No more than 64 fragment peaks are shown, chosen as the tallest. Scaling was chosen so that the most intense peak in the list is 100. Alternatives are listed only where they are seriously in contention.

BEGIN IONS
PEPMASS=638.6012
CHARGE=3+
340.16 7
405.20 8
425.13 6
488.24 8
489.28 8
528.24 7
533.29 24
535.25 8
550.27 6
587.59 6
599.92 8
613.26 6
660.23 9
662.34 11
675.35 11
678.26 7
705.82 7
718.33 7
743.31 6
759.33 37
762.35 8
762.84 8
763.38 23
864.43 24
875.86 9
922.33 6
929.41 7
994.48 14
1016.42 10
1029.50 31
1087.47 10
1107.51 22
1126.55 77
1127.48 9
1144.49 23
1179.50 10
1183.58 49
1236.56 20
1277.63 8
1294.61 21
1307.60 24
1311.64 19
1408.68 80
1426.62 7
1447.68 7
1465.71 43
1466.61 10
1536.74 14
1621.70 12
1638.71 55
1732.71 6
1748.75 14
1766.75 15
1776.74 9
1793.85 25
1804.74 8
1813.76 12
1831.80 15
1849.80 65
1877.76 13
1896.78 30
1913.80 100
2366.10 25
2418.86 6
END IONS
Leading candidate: M[Oxidation]QN[Deamidated]DTAENETTEKEEK
Assignment confidence: 0.80
Also possible: M[Oxidation]Q[Deamidated]NDTAENETTEKEEK 0.15
Measured neutral mass: 1912.782 Da
Marked peaks (best match): {"p": 1913.80, "y14": 1638.71, "y7": 864.43, "y4": 533.29, "y11": 1307.60, "y6": 763.38, "y10": 1236.56, "y15": 1766.75, "y15-H2O": 1748.75, "y5": 662.34, "b6-H2O": 660.23, "y8-H2O++": 488.24, "y3": 405.20}

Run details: Sample organism: Homo sapiens. The proteins had been digested by trypsin. What were the spectra measured on? timsTOF Pro. Fragment peaks have been charge-reduced to 1+ wherever their charge could be determined.